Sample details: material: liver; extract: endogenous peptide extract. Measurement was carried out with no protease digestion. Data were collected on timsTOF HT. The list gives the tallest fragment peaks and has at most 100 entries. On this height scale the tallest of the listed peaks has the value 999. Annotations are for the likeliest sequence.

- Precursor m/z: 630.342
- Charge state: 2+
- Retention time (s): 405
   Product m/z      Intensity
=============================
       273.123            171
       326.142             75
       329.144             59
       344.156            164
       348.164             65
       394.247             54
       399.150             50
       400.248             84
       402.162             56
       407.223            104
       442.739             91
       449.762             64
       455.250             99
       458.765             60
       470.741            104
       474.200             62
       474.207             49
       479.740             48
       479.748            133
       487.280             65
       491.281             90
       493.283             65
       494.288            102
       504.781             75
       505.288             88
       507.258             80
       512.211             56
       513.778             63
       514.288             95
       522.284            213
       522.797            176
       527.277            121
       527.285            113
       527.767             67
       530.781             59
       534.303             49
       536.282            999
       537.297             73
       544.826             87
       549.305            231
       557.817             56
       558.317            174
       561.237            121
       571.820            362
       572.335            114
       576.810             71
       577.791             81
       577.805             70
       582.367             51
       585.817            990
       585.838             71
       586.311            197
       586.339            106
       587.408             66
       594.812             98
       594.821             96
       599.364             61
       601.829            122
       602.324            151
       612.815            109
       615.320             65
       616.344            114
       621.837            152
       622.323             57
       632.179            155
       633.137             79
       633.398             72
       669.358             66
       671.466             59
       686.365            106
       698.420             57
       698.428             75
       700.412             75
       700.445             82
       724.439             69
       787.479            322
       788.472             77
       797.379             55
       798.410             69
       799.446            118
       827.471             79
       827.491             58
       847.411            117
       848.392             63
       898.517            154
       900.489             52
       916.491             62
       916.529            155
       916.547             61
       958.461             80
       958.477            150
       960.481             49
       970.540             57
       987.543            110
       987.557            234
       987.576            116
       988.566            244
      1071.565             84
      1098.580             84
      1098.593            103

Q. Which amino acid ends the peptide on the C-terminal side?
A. Alanine (A)

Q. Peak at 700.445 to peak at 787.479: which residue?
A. The interval measures 87.034 and matches serine (S), residue mass 87.032.

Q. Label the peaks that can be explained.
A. [(700.45, "y6"), (787.48, "y7"), (394.25, "y7++"), (916.53, "y8"), (458.77, "y8++"), (987.56, "y9"), (494.29, "y9++"), (558.32, "y10++"), (601.83, "y11++"), (273.12, "b3"), (344.16, "b4"), (958.48, "b9"), (479.74, "b9++"), (1071.57, "b10"), (536.28, "b10++"), (585.82, "b11++"), (898.52, "y8-H2O"), (449.76, "y8-H2O++"), (970.54, "y9-NH3"), (1098.59, "y10-NH3"), (549.31, "y10-H2O++"), (326.14, "b4-H2O"), (470.74, "b9-H2O++"), (527.28, "b10-H2O++"), (527.77, "b10-NH3++"), (576.81, "b11-H2O++"), (621.84, "p-NH3++"), (329.14, "internal QAE"), (402.16, "internal AESN"), (602.32, "y11++ isotope"), (988.57, "y9 isotope")]

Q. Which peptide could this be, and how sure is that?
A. GSQAESNRKLVA (confidence 0.99)